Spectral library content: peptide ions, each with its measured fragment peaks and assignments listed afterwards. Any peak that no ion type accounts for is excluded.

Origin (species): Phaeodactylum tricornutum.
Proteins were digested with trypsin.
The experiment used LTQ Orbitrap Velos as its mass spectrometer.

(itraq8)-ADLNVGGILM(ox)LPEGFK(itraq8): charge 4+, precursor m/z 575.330
199.11	6	internal-PE-CO
227.10	9	internal-PE
228.13	10	internal-LN
233.13	6	internal-LM(ox)-CO
261.13	13	internal-LM(ox)
305.21	13	tag ion
341.22	5	internal-GGIL
376.25	10	b1
432.25	5	y5-H2O++
441.25	45	y5++
451.32	54	y1
491.27	44	b2
497.79	10	y6++
598.39	10	y2
604.36	31	b3
655.40	30	y3
709.42	6	y11-CH4SO++
718.40	96	b4
741.42	7	y11++
784.45	14	y4
817.47	7	b5
881.50	100	y5
914.49	13	b7-NH3
931.52	18	b7
994.58	17	y6
1044.59	13	b8
1141.62	6	y7
Probability correct: 99%

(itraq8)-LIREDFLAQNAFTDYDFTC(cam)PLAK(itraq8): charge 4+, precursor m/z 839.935
133.04	18	imm. C(cam)
136.08	10	imm. Y
211.14	6	internal-PL
279.10	4	internal-DY
346.14	5	internal-FTD-H2O
364.15	3	internal-FTD
366.75	38	y4++
371.18	3	internal-C(cam)PL
394.12	3	internal-DYD
446.76	19	y5++
451.32	26	y1
495.17	6	internal-TDYD
522.35	38	y2
596.35	9	b7++
631.87	8	b8++
635.44	10	y3
695.90	13	b9++
732.49	100	y4
752.92	17	b10++
788.44	36	b11++
835.44	3	precursor-H2O++++
835.69	6	precursor-NH3++++
861.97	20	b12++
892.52	17	y5
912.50	9	b13++
970.02	25	b14++
970.52	36	b14++ M+1
993.57	9	y6
1051.55	8	b15++
1100.55	6	b16-NH3++
1109.06	48	b16++
1182.58	7	b17++
1183.09	12	b17++ M+1
1191.70	3	b7
1224.10	10	b18-H2O++
1224.61	23	b18-NH3++
1233.12	7	b18++
1304.63	3	b19-NH3++
1313.14	4	b19++
1313.63	8	b19++ M+1
Probability correct: 99%

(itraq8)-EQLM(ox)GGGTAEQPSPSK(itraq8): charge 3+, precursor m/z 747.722
101.07	8	imm. Q
157.10	32	internal-PS-CO
173.09	4	internal-TA
185.09	15	internal-PS
201.09	11	internal-AE
318.20	42	y3++
361.72	5	y4++
410.24	15	y5++
434.25	13	b1
451.31	12	y1
465.27	7	y6-H2O++
538.35	10	y2
562.31	15	b2
635.40	64	y3
675.40	19	b3
722.43	19	y4
758.43	6	b4-CH4SO
801.48	5	y5-H2O
819.48	100	y5
822.43	26	b4
879.45	4	b5
929.53	4	y6-H2O
930.51	7	y6-NH3
936.47	7	b6
993.49	10	b7
1076.53	9	b8-H2O
1094.54	15	b8
1165.58	13	b9
1294.61	16	b10
1358.68	6	b11-CH4SO
1422.67	15	b11
Probability correct: 99%

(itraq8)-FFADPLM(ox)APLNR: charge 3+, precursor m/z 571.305
175.12	9	y1
183.15	17	internal-PL-CO
187.07	3	internal-AD
211.14	11	internal-PL
250.15	9	y4++
272.14	4	y2-NH3
289.16	3	y2
305.21	10	tag ion
325.19	2	internal-PLN
334.14	7	internal-FAD
358.18	7	internal-PLM(ox)
402.24	5	y3
424.28	6	a1
429.21	3	internal-PLM(ox)A
432.26	8	y8-CH4SO++
452.28	43	b1
464.26	11	y8++
482.27	9	y4-NH3
499.30	42	y4
549.97	3	precursor-CH4SO+++
553.31	3	y5-NH3
599.34	23	b2
642.40	2	a3
653.37	41	y6-CH4SO
670.38	16	b3
717.37	42	y6
766.46	9	y7-CH4SO
785.41	100	b4
830.45	7	y7
863.51	13	y8-CH4SO
882.46	7	b5
927.50	11	y8
995.55	7	b6
Probability correct: 99%

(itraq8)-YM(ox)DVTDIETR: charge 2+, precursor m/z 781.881
112.09	12	imm. R-NH3
136.08	22	imm. Y
175.12	69	y1
259.14	27	y2-NH3
276.17	85	y2
362.13	6	internal-M(ox)DV
405.21	9	y3
440.28	40	a1
468.27	34	b1
518.29	100	y4
551.31	6	b2-CH4SO
633.32	18	y5
666.34	24	b3-CH4SO
730.33	13	b3
734.37	24	y6
765.41	7	b4-CH4SO
833.43	48	y7
948.46	21	y8
981.48	22	b6-CH4SO
1031.50	42	y9-CH4SO
1045.47	9	b6
Probability correct: 99%

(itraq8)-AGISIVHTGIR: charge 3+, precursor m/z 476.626
110.07	44	imm. H
158.09	3	y1-NH3
173.13	8	internal-IS-CO
175.12	15	y1
201.12	6	internal-IS
237.13	7	internal-VH
239.12	6	internal-HT
283.16	20	y5-H2O++
292.17	37	y5++
305.21	5	tag ion
332.70	8	y6-H2O++
341.70	11	y6++
345.23	16	y3
376.25	23	b1
409.22	3	internal-HTGI
428.27	3	y4-H2O
429.24	4	y4-NH3
433.27	64	b2
441.76	4	y8++
446.27	55	y4
470.62	7	precursor-H2O+++
491.80	3	b7++
518.36	12	a3
546.35	37	b3
565.32	9	y5-H2O
566.30	7	y5-NH3
583.33	100	y5
615.38	40	b4-H2O
633.38	73	b4
664.39	3	y6-H2O
682.40	62	y6
718.48	7	a5
728.46	17	b5-H2O
746.47	30	b5
795.48	12	y7
845.54	14	b6
864.50	3	y8-H2O
882.52	22	y8
Probability correct: 99%